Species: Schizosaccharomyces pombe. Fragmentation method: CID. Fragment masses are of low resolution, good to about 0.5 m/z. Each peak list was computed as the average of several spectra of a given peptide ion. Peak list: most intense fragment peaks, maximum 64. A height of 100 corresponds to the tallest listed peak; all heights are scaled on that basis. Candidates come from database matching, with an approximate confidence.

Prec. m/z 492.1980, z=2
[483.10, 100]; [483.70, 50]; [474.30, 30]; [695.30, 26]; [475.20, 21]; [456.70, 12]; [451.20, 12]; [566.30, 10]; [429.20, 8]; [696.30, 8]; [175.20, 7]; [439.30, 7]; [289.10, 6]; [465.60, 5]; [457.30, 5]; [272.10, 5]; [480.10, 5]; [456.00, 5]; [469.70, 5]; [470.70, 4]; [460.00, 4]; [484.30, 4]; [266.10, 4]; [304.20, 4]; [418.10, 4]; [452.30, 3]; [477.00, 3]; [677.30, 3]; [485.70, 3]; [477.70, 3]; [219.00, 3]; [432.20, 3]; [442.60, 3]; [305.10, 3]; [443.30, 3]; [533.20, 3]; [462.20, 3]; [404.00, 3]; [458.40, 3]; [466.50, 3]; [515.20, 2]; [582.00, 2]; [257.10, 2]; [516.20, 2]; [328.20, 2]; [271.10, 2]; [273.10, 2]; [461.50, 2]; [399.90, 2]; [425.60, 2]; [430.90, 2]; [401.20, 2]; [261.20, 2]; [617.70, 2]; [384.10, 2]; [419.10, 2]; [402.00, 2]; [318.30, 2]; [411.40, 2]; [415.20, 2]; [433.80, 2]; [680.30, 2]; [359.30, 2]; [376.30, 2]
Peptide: C(cam)QEDFER
Confidence: 99%
Modifications: carbamidomethylation on C1
Formula: C39H58N12O16S
Intensity explained: 45%
Marked peaks:
[483.10, 100] = prec-H2O^2; [483.70, 50] = ?; [474.30, 30] = ?; [695.30, 26] = y5; [475.20, 21] = ?; [456.70, 12] = ?; [451.20, 12] = y3; [566.30, 10] = y4; [429.20, 8] = ?; [696.30, 8] = y5 iso1; [175.20, 7] = y1; [439.30, 7] = ?; [289.10, 6] = b2; [465.60, 5] = ?; [457.30, 5] = ?; [272.10, 5] = b2-NH3; [480.10, 5] = ?; [456.00, 5] = ?; [469.70, 5] = ?; [470.70, 4] = ?; [460.00, 4] = ?; [484.30, 4] = ?; [266.10, 4] = ?; [304.20, 4] = y2; [418.10, 4] = b3; [452.30, 3] = y3 iso1; [477.00, 3] = ?; [677.30, 3] = y5-H2O; [485.70, 3] = ?; [477.70, 3] = ?; [219.00, 3] = ?; [432.20, 3] = ?; [442.60, 3] = ?; [305.10, 3] = ?; [443.30, 3] = ?; [533.20, 3] = b4; [462.20, 3] = ?; [404.00, 3] = ?; [458.40, 3] = ?; [466.50, 3] = ?; [515.20, 2] = b4-H2O; [582.00, 2] = ?; [257.10, 2] = ?; [516.20, 2] = ?; [328.20, 2] = ?; [271.10, 2] = b2-H2O; [273.10, 2] = ?; [461.50, 2] = ?; [399.90, 2] = ?; [425.60, 2] = ?; [430.90, 2] = ?; [401.20, 2] = b3-NH3; [261.20, 2] = a2; [617.70, 2] = ?; [384.10, 2] = ?; [419.10, 2] = ?; [402.00, 2] = ?; [318.30, 2] = ?; [411.40, 2] = ?; [415.20, 2] = ?; [433.80, 2] = ?; [680.30, 2] = b5; [359.30, 2] = ?; [376.30, 2] = ?